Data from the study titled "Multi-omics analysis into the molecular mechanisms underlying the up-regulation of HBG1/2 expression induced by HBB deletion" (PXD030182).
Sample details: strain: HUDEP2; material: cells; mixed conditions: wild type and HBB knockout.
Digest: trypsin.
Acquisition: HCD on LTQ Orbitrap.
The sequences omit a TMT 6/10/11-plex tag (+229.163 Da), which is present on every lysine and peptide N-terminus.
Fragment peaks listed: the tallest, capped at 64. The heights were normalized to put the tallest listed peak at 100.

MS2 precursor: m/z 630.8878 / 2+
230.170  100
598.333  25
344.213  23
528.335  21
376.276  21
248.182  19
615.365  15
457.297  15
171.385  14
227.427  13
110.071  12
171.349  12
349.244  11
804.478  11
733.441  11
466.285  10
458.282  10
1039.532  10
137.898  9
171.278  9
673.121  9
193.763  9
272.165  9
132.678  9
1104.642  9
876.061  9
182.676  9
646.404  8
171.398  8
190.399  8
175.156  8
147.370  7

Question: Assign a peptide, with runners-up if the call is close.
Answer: NLASVGNK [0.98]

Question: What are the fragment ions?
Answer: [(230.17, "cleaved tag"), (344.21, "b(1)"), (376.28, "y(1)"), (457.30, "b(2)"), (528.34, "b(3)"), (615.37, "b(4)"), (646.40, "y(4)"), (733.44, "y(5)"), (804.48, "y(6)")]

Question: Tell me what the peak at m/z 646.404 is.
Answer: Peak m/z 646.404 -> y(4): the last 4 residues (VGNK), charge 1+.